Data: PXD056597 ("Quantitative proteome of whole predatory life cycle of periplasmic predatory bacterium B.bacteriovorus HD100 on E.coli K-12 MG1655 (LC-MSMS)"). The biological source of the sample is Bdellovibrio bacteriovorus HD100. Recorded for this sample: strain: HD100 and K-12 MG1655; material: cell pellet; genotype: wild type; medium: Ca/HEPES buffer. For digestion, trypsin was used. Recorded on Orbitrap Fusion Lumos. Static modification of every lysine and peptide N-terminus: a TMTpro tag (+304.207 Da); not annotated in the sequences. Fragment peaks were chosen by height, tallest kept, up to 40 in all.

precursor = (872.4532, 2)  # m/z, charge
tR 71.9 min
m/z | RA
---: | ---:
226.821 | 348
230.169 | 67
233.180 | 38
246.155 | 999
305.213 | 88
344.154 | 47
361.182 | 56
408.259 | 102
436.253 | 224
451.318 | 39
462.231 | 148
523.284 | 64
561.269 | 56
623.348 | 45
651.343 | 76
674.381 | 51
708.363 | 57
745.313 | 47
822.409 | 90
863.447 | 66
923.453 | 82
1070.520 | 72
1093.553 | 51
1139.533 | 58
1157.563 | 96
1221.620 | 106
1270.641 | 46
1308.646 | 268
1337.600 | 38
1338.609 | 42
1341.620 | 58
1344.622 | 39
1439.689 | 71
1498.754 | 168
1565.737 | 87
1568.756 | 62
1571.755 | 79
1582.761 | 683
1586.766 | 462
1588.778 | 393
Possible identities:
- MSGAGNTFSLIDAR: 99%
Modifications: only the fixed ones | Elemental formula: C68[13C]7H123N19[15N]2O24S | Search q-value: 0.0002 | Protein: Diaminopimelate epimerase (dapF, Q6MRN0) | Species: Bdellovibrio bacteriovorus | Stretches of unproven order: G3-A4, A13-R14
Matched peaks: 246.155 (y2+) | 361.182 (y3+) | 674.381 (y6+) | 1093.553 (y10+) | 1221.620 (y12+) | 1308.646 (y13+) | 436.253 (b1+) | 523.284 (b2+) | 651.343 (b4+) | 708.363 (b5+) | 822.409 (b6+) | 923.453 (b7+) | 1070.520 (b8+) | 1157.563 (b9+) | 1270.641 (b10+) | 1498.754 (b12+) | 344.154 (y3-NH3+) | 1139.533 (b9-H2O+) | 408.259 (a1+) | 623.348 (a4+) | 863.447 (parent-H2O++) | 305.213 (cleaved tag)